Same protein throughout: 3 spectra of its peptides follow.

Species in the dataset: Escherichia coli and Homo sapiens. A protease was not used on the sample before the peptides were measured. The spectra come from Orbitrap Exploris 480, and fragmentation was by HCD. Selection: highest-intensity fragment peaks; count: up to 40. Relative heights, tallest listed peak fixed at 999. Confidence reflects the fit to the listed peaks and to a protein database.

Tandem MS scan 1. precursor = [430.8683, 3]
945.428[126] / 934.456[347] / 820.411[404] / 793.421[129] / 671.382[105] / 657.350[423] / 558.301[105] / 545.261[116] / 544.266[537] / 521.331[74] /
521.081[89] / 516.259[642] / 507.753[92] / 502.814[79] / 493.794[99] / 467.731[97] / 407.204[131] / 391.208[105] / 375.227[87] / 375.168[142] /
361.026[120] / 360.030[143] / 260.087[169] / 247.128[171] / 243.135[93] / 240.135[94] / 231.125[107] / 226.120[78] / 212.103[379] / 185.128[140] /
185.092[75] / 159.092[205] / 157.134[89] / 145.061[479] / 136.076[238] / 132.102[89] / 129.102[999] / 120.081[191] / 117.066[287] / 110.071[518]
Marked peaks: y3 = 407.204 | y4 = 544.266 | y5 = 657.350 | y6 = 820.411 | y7 = 934.456 | y7^2 = 467.731 | y8^2 = 516.259 | b2 = 145.061 | b3 = 260.087 | a2 = 117.066 | int. PN = 212.103 | int. PNY = 375.168 | imm H = 110.071 | imm Y = 136.076
Top candidate: SGDPNYLHRMT (high, 99%)

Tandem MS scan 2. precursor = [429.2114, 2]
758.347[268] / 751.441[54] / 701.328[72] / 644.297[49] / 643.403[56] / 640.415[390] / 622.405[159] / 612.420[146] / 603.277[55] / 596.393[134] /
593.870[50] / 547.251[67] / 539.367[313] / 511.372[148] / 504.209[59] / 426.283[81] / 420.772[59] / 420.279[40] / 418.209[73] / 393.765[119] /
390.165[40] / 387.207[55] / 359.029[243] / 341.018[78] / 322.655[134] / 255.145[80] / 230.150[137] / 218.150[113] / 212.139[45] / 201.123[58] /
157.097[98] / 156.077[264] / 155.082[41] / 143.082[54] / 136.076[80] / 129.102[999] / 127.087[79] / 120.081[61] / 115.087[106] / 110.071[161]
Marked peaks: y1 = 156.077 | y2 = 255.145 | y3 = 418.209 | y4 = 547.251 | y5 = 644.297 | y5^2 = 322.655 | y6 = 701.328 | y7 = 758.347 | b2 = 157.097 | b6 = 603.277 | a2 = 129.102 | int. GP-CO = 127.087 | int. GP = 155.082 | int. PEY = 390.165 | imm H = 110.071 | imm Y = 136.076
Top candidate: VGGPEYVH (high, 99%)

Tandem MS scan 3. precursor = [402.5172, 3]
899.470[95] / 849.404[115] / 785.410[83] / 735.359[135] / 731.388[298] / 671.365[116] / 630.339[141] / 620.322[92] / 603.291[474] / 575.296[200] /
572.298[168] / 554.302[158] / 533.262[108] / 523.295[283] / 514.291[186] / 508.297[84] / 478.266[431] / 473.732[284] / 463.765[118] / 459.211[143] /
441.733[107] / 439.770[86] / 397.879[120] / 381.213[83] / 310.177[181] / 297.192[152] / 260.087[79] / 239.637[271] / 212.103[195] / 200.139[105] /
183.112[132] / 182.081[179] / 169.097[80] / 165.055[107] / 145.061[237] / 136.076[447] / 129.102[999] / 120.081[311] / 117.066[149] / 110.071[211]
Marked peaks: y3 = 459.211 | y4 = 572.298 | y5 = 735.359 | y6 = 849.404 | y7^2 = 473.732 | b2 = 145.061 | b3 = 260.087 | y4-CH4SO = 508.297 | y5-CH4SO = 671.365 | y6-CH4SO = 785.410 | y7-CH4SO^2 = 441.733 | a2 = 117.066 | imm H = 110.071 | imm Y = 136.076
Top candidate: SGDPNYLHRM(+15.99) (high, 99%)

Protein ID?
Serine/threonine-protein phosphatase 2A 65 kDa regulatory subunit A alpha isoform (PPP2R1A, P30153, Homo sapiens).

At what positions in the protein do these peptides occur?
VGGPEYVH (80-87), SGDPNYLHRM (490-499), SGDPNYLHRMT (490-500).

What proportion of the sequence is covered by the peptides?
Together they cover 19 out of 589 residues (3%).